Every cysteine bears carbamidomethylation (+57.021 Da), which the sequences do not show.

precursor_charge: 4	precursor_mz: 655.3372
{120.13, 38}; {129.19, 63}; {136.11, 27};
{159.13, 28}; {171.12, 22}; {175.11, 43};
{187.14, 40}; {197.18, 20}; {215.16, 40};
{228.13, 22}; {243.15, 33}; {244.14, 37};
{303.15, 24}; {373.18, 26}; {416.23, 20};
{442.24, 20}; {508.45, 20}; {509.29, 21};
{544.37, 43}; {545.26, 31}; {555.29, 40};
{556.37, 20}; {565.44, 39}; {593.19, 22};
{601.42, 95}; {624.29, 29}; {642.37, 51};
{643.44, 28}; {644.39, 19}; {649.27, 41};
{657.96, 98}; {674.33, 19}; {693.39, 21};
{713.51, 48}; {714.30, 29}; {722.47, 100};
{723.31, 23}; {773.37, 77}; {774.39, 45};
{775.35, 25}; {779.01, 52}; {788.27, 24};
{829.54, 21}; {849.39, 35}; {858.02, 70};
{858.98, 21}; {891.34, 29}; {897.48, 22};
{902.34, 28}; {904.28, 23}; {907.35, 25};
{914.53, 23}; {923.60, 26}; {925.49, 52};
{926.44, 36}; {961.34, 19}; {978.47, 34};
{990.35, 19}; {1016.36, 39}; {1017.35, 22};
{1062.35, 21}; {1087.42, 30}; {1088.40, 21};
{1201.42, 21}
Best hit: KLEAISMMGTLELNANNNEEIKR (prob. 99%)
PTMs: none; Bonds covered: 19 of 22; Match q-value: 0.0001; Protein's organism: Drosophila melanogaster; Order not fixed by the main ion series: K1-A4
Peak assignments: y1 at 175.11; y2 at 303.15; y3 at 416.23; b4 at 442.24; y9^2+ at 544.37; y4 at 545.26; b5 at 555.29; y10^2+ at 601.42; b6-18 at 624.29; b6 at 642.37; b6 M+1 at 643.44; y11^2+ at 657.96; y5 at 674.33; y12^2+ at 722.47; b7 at 773.37; b7 M+1 at 774.39; y13^2+ at 779.01; y6 at 788.27; y14^2+ at 829.54; y15^2+ at 858.02; y7 at 902.34; b8 at 904.28; y16-18^2+ at 914.53; y16^2+ at 923.60; b9 at 961.34; y8 at 1016.36; y8 M+1 at 1017.35; b10 at 1062.35; y9 at 1087.42; y9 M+1 at 1088.40; y10 at 1201.42

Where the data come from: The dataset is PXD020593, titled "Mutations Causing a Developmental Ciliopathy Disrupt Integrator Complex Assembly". Organisms in this study: Drosophila melanogaster and Homo sapiens. Sample conditions: strain: S2. The enzyme used for digestion was trypsin. MS/MS acquired on Orbitrap Fusion. The fragment scans are low resolution (about ±0.5 m/z).